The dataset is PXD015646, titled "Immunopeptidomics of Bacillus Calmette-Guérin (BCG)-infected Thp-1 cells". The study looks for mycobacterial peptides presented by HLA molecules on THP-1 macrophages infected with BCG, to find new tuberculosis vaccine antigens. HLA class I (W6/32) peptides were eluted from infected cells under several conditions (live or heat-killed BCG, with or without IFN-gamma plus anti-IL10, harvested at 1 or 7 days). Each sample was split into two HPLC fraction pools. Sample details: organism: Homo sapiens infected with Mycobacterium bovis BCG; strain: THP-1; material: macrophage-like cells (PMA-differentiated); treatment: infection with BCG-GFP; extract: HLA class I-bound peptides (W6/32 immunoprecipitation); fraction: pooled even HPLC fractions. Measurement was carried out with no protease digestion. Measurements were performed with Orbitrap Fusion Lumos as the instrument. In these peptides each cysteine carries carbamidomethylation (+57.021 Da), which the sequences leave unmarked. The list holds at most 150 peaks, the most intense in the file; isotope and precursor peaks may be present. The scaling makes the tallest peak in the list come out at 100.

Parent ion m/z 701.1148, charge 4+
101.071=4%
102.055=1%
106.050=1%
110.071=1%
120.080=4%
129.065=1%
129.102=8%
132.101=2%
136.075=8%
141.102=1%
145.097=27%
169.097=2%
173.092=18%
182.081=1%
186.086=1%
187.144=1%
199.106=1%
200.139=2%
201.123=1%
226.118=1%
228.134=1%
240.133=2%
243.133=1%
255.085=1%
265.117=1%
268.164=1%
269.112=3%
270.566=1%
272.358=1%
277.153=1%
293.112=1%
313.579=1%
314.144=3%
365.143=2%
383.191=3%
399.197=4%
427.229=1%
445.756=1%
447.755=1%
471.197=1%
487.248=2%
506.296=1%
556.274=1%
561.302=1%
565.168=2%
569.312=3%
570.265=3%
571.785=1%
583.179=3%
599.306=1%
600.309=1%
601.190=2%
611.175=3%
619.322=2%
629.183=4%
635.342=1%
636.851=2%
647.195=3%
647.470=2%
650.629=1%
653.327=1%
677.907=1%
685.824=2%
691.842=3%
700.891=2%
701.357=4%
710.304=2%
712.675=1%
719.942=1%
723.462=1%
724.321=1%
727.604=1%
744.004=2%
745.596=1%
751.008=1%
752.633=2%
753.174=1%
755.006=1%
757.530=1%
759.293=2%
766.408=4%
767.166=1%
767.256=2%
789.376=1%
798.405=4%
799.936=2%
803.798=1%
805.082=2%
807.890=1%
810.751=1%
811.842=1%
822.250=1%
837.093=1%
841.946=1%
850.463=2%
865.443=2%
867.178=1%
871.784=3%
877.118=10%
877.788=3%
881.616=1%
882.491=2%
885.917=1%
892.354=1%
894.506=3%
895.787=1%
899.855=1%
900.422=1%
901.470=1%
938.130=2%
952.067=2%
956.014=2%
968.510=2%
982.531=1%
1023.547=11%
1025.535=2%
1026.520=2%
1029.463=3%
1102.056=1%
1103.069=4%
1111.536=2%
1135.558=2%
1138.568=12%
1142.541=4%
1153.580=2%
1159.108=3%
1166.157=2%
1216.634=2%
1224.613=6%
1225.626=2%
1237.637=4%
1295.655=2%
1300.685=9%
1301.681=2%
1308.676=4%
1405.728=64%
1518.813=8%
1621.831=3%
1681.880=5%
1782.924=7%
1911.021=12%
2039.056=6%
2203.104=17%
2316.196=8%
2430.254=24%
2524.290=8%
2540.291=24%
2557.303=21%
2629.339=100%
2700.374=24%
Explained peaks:
- 101.071: Q immonium
- 102.055: E immonium
- 106.050: y1
- 136.075: Y immonium
- 141.102: int PA-CO
- 145.097: a2
- 169.097: int PA
- 173.092: b2
- 200.139: int NL-CO
- 226.118: b3-H2O
- 228.134: int NL
- 265.117: int TY
- 268.164: int PAV
- 269.112: y2
- 277.153: int LY
- 293.112: int YE
- 314.144: int AQN
- 383.191: int PAVD
- 427.229: int AQNL
- 447.755: y7(2+)
- 506.296: int KTYL
- 561.302: y14(3+)
- 599.306: b6
- 600.309: b6+i
- 619.322: y10(2+)
- 653.327: y5
- 766.408: y6
- 810.751: y20(3+)
- 877.118: y22(3+)
- 894.506: y7
- 956.014: y16(2+)
- 1023.547: y8
- 1102.056: y18(2+)
- 1138.568: y9
- 1237.637: y10
- 1308.676: y11
- 1405.728: y12
- 1518.813: y13
- 1681.880: y14
- 1782.924: y15
- 1911.021: y16
- 2203.104: y18
- 2316.196: y19
- 2430.254: y20
- 2540.291: y21-H2O
- 2629.339: y22
- 2700.374: y23
Hits:
1) TAAQNLYEKTYLPAVDEKLRDLYS, probability 99%
Mass error: +0.6 ppm | Share of listed intensity explained: 65% | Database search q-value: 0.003 | Order not shown by the fragments: A3-Q4, Y7-E8, R20-L22